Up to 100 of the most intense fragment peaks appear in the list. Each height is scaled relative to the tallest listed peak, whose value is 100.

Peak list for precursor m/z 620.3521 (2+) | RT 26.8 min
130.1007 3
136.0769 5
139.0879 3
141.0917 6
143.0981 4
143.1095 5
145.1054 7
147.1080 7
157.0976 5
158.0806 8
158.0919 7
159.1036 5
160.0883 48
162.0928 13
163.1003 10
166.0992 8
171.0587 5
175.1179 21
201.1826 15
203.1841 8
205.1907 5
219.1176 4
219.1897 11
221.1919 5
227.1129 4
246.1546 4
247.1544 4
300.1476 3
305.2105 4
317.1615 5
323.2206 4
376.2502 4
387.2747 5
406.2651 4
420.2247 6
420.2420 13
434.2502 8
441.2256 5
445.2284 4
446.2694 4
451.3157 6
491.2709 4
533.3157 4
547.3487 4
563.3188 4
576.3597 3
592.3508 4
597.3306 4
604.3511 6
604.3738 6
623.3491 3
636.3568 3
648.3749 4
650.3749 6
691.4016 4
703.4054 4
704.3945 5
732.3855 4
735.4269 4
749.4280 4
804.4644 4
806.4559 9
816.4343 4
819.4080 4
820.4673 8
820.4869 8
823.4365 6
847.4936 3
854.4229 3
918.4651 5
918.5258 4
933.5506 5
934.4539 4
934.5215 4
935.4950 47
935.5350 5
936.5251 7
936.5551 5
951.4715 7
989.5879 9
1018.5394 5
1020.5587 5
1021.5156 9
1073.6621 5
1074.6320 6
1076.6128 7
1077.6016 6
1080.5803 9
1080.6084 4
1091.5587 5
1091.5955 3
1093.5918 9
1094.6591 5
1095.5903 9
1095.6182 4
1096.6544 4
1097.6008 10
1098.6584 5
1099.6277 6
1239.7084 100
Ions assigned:
175.1179 → y1+
420.2420 → b1+
820.4673 → y8+
158.0919 → y1-NH3+
650.3749 → y6+
491.2709 → b2+
749.4280 → y7+
918.5258 → b7+
563.3188 → y5+
305.2105 → tag ion
847.4936 → b6+
Putative IDs: {"(itraq8)-DAVSGLAFR": "fairly high, 90%"}
Mass error: -2.4 ppm | Intensity explained: 10% | Organism: Mus musculus | Neutral mass: 1238.690 Da | Residues whose order the peaks leave open: G5-L6

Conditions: The sample was taken from Mus musculus. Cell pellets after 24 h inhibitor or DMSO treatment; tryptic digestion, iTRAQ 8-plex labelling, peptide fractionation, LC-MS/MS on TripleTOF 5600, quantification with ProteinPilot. Enzyme: trypsin. Acquired on TripleTOF 5600.